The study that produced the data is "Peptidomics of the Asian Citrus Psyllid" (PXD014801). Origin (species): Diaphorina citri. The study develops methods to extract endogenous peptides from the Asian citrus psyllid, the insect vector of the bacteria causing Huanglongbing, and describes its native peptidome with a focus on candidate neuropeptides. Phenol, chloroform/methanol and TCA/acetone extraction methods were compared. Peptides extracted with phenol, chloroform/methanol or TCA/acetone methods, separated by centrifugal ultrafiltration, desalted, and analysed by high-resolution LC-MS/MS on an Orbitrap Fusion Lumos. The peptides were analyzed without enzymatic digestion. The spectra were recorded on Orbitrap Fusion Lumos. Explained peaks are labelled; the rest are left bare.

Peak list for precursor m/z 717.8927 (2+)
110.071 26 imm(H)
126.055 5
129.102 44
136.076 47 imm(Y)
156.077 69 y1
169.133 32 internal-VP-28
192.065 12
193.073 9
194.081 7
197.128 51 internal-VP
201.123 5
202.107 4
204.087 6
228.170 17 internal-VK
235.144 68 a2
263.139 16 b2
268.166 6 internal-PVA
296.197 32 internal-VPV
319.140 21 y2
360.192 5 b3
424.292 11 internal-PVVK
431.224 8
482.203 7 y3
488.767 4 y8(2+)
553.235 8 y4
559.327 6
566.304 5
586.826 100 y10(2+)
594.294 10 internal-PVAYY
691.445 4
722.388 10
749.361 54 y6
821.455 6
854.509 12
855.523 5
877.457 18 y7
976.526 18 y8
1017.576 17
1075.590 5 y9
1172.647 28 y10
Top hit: YVPVVKPVAYYH
ID confidence: 0.99
Alternatives: nothing close
Modified residues: none | Calculated monoisotopic mass: 1433.7707 Da | Share of listed intensity explained: 80% | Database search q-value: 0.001